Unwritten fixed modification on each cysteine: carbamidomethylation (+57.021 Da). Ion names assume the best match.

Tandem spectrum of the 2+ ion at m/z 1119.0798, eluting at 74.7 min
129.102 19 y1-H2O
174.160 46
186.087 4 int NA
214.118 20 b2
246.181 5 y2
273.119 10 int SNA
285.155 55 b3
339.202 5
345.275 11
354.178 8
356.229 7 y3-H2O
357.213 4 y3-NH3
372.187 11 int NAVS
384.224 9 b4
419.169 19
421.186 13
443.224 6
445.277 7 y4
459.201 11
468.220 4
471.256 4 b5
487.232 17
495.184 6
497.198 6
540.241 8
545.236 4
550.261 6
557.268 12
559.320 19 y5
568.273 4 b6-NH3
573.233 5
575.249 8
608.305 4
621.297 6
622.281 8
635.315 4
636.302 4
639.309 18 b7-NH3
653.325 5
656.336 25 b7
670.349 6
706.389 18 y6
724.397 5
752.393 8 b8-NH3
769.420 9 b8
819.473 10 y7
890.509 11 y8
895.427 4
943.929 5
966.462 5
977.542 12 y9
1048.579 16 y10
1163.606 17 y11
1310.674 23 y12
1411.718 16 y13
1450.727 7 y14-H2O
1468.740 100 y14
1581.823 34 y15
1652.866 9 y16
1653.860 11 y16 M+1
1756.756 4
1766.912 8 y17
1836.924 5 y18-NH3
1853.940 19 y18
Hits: {"VNAVSNAIGTFDASALFNAQVK": "99%"}
Elemental formula: C99H157N27O32
Monoisotopic mass: 2236.1488 Da
Precursor error: -1.7 ppm
Explained intensity: 69%
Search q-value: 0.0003
Protein's organism: Candida albicans
Neutral mass: 2236.145 Da
Residues the ladder does not order: V1-N2, A19-Q20, V21-K22

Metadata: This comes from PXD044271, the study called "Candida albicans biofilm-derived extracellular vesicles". Material from Candida albicans was analysed. Sample details: strain: SC5314; material: biofilm-derived extracellular vesicles; medium: RPMI 1640 with HEPES; time: 48 h biofilm growth. Protein cleavage by trypsin. Analysis was carried out on Q Exactive HF.